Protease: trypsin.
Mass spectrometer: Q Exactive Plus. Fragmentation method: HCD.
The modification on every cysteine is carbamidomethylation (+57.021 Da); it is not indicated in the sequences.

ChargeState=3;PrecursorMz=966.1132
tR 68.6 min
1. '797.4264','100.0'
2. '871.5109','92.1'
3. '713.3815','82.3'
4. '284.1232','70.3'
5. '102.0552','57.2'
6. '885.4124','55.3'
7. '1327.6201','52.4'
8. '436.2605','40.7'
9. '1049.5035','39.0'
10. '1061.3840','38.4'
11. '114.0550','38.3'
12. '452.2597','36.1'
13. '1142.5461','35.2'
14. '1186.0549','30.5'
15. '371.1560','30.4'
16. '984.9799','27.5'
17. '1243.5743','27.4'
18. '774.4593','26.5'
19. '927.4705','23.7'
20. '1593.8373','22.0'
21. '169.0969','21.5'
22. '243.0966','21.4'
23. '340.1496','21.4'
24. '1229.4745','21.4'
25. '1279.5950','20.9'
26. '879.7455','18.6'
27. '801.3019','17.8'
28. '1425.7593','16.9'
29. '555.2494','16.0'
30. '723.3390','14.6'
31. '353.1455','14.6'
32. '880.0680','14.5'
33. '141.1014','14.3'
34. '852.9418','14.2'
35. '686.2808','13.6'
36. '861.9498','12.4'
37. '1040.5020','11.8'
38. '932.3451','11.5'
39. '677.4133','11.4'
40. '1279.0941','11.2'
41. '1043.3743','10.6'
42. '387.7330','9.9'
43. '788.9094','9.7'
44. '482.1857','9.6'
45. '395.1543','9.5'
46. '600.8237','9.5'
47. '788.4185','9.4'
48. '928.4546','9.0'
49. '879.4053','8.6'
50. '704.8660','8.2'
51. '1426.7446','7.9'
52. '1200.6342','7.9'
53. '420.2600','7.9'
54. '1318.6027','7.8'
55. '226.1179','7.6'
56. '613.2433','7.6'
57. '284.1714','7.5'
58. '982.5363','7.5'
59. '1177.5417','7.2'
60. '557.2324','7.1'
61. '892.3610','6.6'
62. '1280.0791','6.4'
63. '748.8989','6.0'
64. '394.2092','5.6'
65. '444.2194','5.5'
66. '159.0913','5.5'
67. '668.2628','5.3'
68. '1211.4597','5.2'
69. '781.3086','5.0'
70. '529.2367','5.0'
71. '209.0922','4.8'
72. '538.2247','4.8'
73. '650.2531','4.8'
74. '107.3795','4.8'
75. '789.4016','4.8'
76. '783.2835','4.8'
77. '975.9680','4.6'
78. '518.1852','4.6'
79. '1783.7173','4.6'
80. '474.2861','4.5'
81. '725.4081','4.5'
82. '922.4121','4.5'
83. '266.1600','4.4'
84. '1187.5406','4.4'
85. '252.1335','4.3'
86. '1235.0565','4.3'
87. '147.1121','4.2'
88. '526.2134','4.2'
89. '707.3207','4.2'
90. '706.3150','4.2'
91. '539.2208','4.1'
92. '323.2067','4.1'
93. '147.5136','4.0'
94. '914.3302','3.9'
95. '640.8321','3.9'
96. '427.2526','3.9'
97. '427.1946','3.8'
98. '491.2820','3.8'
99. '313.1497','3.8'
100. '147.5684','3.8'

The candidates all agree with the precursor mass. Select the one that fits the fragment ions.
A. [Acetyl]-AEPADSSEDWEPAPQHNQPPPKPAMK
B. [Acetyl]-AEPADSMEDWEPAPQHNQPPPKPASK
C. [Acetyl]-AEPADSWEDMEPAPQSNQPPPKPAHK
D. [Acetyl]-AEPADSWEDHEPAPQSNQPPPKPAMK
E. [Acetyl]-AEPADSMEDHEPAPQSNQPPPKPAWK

[Acetyl]-AEPADSWEDMEPAPQSNQPPPKPAHK, choice C.

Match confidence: high, 99%
Annotation: E immonium 102.0552, b1 114.0550, int PA-CO 141.1014, y1 147.1121, W immonium 159.0913, int PA 169.0969, int PQ 226.1179, b2 243.0966, y2-H2O 266.1600, int PAD 284.1232, y2 284.1714, int PQS 313.1497, int PPK 323.2067, b3 340.1496, int PADS 371.1560, y7++ 387.7330, int PAPQ 394.2092, int PPPK 420.2600, int PQSN 427.1946, y8++ 436.2605, y4 452.2597, int DSWE 518.1852, b5 526.2134, int PQSNQ 555.2494, int PADSW 557.2324, y11++ 600.8237, b6 613.2433, y6 677.4133, int PADSWE 686.2808, y13-NH3++ 704.8660, y13++ 713.3815, y14++ 748.8989, y7 774.4593, b7-H2O 781.3086, y15-H2O++ 788.4185, y15-NH3++ 788.9094, y15++ 797.4264, y16-H2O++ 852.9418, y16++ 861.9498, y8 871.5109, y24+++ 885.4124, y17++ 927.4705, y18-H2O++ 975.9680, y9-NH3 982.5363, y18++ 984.9799, y19-H2O++ 1040.5020, y19++ 1049.5035, y20++ 1142.5461, y21-NH3++ 1177.5417, y21++ 1186.0549, y11 1200.6342, y22-NH3++ 1235.0565, y22++ 1243.5743, y23++ 1279.0941, y23++ iso1 1279.5950, y24-H2O++ 1318.6027, y24++ 1327.6201, y13 1425.7593, y15 1593.8373, b16 1783.7173